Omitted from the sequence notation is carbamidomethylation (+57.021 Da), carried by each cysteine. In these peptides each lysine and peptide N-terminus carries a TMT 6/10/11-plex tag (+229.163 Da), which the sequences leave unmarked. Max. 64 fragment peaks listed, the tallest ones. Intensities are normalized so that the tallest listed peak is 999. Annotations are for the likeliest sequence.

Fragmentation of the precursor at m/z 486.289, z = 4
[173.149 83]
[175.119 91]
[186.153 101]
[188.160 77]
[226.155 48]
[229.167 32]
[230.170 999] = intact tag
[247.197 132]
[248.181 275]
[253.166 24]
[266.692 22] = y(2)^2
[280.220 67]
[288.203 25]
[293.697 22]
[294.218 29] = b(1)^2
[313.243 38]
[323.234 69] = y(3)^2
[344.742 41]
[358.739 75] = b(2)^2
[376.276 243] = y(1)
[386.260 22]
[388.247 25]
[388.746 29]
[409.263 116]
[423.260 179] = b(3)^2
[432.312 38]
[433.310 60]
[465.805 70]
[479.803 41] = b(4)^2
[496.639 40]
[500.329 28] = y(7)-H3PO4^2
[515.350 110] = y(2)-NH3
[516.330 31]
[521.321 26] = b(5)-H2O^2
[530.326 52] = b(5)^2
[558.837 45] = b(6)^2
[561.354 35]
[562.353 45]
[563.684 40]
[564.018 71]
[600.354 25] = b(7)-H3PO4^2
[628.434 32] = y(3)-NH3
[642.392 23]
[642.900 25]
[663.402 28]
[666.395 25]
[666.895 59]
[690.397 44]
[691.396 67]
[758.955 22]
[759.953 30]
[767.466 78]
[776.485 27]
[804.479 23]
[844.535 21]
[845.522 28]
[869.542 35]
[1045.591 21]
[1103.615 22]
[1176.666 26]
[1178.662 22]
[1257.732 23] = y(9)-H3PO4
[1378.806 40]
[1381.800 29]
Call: KEEITGT(ph)LRK (strong, 90%); KEEIT(ph)GTLRK (very weak, 10%)
The fragments leave the site open.
Elemental formula: C74[13C]12H152N18[15N]3O26P; Matched intensity: 46%; Observed mass: 1941.127 Da; Order taken from the database: none

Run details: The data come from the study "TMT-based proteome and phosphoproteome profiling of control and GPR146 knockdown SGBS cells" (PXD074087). Biological source: Homo sapiens. Enzyme: trypsin. Mass spectrometer: Orbitrap Fusion Lumos. Fragmentation method: HCD.